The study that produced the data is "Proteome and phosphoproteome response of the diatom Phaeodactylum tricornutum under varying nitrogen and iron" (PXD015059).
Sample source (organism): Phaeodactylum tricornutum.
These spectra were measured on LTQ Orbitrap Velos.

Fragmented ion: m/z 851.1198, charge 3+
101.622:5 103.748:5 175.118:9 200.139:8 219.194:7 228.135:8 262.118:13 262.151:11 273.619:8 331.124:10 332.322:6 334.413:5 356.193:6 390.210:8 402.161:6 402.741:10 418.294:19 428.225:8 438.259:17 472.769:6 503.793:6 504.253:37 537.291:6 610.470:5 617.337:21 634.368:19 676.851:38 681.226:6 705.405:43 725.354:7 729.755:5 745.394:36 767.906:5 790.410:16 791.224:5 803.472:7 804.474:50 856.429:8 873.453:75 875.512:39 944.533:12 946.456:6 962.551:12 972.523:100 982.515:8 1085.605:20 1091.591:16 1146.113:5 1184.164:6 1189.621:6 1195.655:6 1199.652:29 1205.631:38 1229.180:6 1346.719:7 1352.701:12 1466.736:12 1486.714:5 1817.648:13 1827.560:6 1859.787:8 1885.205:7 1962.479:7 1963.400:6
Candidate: [iTRAQ8plex]-ITDAVASENFNIVQQINQSR (prob. 0.99)
PTMs: an iTRAQ 8-plex tag on the N-terminus; Elemental formula: C102[13C]7H179N32[15N]O37; Calculated monoisotopic mass: 2550.3345 Da; Explained intensity: 72%; Backbone bonds with an ion: 18 of 19; Measured neutral mass: 2550.338 Da
Annotation:
ion	m/z
y1	175.118
internal NI-28	200.139
internal NI	228.135
internal NF	262.118
y2	262.151
internal SEN	331.124
internal VQQ	356.193
y3	390.210
internal ASEN	402.161
b1	418.294
y7-18^2	428.225
y4	504.253
y5	617.337
b3	634.368
b4	705.405
y6	745.394
b5	804.474
y7-17	856.429
y7	873.453
b6	875.512
b7-18	944.533
b7	962.551
y8	972.523
y9	1085.605
b8	1091.591
y10	1199.652
b9	1205.631
y11	1346.719
b10	1352.701
b11	1466.736